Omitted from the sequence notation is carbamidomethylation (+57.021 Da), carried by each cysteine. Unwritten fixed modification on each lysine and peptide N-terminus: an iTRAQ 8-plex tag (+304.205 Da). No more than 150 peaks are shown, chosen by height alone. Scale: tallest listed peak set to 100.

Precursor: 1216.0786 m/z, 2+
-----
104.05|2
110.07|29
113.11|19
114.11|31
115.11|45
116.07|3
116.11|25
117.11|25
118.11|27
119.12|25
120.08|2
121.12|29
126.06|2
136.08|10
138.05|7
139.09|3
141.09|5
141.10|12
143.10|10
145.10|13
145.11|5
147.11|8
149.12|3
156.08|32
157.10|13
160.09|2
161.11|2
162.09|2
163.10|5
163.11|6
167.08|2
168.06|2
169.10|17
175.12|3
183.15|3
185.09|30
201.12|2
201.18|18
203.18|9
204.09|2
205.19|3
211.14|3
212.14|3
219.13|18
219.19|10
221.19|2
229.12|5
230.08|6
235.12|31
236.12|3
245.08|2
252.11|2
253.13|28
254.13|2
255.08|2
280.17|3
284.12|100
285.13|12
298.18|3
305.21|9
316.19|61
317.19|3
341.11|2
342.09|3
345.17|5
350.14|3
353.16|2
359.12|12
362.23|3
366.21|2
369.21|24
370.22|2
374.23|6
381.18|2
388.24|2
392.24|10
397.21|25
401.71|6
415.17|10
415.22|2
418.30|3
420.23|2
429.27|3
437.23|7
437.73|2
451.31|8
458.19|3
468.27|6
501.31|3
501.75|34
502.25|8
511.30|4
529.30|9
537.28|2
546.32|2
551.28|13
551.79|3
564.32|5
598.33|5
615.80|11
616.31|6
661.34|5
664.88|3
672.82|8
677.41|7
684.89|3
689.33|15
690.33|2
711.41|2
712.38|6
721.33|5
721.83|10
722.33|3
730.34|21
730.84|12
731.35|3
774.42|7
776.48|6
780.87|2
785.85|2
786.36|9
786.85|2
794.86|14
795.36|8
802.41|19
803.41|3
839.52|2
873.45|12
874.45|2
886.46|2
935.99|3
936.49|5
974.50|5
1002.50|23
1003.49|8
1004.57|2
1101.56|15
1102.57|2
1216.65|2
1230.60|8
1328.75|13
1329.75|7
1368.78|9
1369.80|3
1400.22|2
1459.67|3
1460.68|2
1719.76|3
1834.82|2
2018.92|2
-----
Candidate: SHCIAEVENDEMPADLPSL
P(correct): 99%
Formula: C95[13C]7H163N26[15N]O37S2
Monoisotopic mass: 2430.1350 Da
Error: +3.2 ppm
Explained intensity: 56%
Bond coverage: 15 of 18
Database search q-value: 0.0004
Protein: Albumin (ALB, P02768)
Protein's organism: Homo sapiens
Observed mass: 2430.143 Da
Peaks accounted for: 104.05 = imm M; 110.07 = imm H; 113.11 = tag reporter; 114.11 = tag reporter; 115.11 = tag reporter; 116.11 = tag reporter; 117.11 = tag reporter; 118.11 = tag reporter; 119.12 = tag reporter; 121.12 = tag reporter; 201.12 = y(2)-H2O; 219.13 = y(2); 284.12 = internal PAD; 285.13 = internal PAD isotope; 298.18 = y(3)-H2O; 305.21 = intact tag; 316.19 = y(3); 317.19 = y(3) isotope; 359.12 = internal END; 392.24 = b(1); 397.21 = internal PADL; 429.27 = y(4); 458.19 = internal VEND; 501.31 = a(2); 511.30 = b(2)-H2O; 529.30 = b(2); 661.34 = a(3); 672.82 = b(9) 2+; 689.33 = b(3); 690.33 = b(3) isotope; 712.38 = y(7); 721.33 = b(10)-H2O 2+; 721.83 = b(10)-NH3 2+; 722.33 = b(10)-NH3 2+ isotope; 730.34 = b(10) 2+; 730.84 = b(10) 2+ isotope; 731.35 = b(10) 2+ 2nd isotope; 774.42 = a(4); 785.85 = b(11)-H2O 2+; 786.36 = b(11)-NH3 2+; 794.86 = b(11) 2+; 795.36 = b(11) 2+ isotope; 802.41 = b(4); 873.45 = b(5); 874.45 = b(5) isotope; 974.50 = a(6); 1002.50 = b(6); 1003.49 = b(6) isotope; 1101.56 = b(7); 1102.57 = b(7) isotope; 1230.60 = b(8); 1459.67 = b(10); 1460.68 = b(10) isotope; 1719.76 = b(12)

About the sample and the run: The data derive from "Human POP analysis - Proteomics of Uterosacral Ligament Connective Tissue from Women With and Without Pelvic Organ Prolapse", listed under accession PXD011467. Organism(s): Homo sapiens. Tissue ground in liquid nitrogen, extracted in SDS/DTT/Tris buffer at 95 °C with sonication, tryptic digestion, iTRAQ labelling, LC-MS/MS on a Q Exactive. Recorded for this sample: material: uterosacral ligament connective tissue. Digested with trypsin. Spectrometer: Q Exactive.